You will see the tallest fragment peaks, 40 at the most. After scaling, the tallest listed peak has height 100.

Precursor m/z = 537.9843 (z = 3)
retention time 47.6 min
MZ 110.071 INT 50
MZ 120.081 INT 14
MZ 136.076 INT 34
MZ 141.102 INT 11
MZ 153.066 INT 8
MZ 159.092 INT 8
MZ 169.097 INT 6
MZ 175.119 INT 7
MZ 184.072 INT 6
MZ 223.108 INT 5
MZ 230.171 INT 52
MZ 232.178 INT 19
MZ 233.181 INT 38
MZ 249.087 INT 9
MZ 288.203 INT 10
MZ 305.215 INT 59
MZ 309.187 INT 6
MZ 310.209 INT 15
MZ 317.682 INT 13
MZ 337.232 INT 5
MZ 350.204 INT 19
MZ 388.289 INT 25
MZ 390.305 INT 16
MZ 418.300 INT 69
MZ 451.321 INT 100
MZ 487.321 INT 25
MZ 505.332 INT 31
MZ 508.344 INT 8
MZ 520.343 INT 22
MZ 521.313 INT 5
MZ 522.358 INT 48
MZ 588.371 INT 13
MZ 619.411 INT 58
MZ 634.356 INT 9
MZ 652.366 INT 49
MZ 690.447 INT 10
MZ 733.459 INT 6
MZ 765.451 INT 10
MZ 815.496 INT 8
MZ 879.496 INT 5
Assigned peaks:
451.321	y1
522.358	y2
619.411	y3
310.209	y3++
733.459	y4
418.300	b1
505.332	b2
652.366	b3
765.451	b4
879.496	b5
487.321	b2-H2O
588.371	b3-CH4SO
634.356	b3-H2O
815.496	b5-CH4SO
390.305	a1
141.102	int. PA-CO
169.097	int. PA
305.215	tag ion
ID: (tmtpro)-ISM(ox)INNPAK(tmtpro), firm, 99%
Elemental formula: C58[13C]14H124N14[15N]4O20S; Cleavages seen: 8 of 8; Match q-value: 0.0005; Protein: UDP-glucose:glycoprotein glucosyltransferase 1 (UGGT1, Q9NYU2); Location: 793-801; Precursor neutral mass: 1610.931 Da; Residues whose order the peaks leave open: none

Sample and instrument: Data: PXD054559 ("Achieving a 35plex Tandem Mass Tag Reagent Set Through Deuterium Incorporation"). Organism of origin: Homo sapiens. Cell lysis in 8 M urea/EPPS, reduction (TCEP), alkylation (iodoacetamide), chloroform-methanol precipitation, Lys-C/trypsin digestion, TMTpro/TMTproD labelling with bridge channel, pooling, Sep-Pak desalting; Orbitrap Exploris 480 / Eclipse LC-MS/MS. Sample details: material: cells. Enzyme used for proteolysis: trypsin. Which fragmentation method? HCD.